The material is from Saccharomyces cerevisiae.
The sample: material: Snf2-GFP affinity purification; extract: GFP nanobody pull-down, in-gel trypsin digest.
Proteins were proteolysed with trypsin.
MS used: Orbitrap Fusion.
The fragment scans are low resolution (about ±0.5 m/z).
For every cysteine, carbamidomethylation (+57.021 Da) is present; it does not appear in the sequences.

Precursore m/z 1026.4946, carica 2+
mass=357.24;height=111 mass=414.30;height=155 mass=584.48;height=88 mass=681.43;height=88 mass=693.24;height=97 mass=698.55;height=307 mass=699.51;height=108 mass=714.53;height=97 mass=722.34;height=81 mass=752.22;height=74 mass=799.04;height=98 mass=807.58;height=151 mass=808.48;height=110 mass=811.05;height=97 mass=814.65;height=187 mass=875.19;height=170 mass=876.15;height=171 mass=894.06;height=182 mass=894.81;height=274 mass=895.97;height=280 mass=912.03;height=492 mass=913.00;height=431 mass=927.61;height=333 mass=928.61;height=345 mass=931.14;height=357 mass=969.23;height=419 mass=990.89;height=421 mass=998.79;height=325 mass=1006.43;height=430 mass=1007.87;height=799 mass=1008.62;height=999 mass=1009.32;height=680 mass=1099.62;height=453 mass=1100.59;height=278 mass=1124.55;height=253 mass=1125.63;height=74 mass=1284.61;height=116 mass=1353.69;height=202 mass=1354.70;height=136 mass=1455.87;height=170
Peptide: FLYGDGNGKGDNDNGLGPLK via the M+1 peak
Certainty: 0.99
Next best: none
Mods: none
Elemental formula: C89H135N25O31
Calculated mass: 2049.9756 Da
Matched intensity: 31%
Bond coverage: 10 of 19
Protein: SWI/SNF complex subunit SWI3 (SWI3, P32591)
Species: Saccharomyces cerevisiae
Assignments: y3 357.24; y4 414.30; y6 584.48; y7 698.55; y9 927.61; y11 1099.62; y13 1284.61; y15 1455.87; y17^2 814.65; y18^2 895.97; b11 1124.55; b13 1353.69; y7-NH3 681.43; y7 iso1 699.51; y11 iso1 1100.59; b11 iso1 1125.63; b13 iso1 1354.70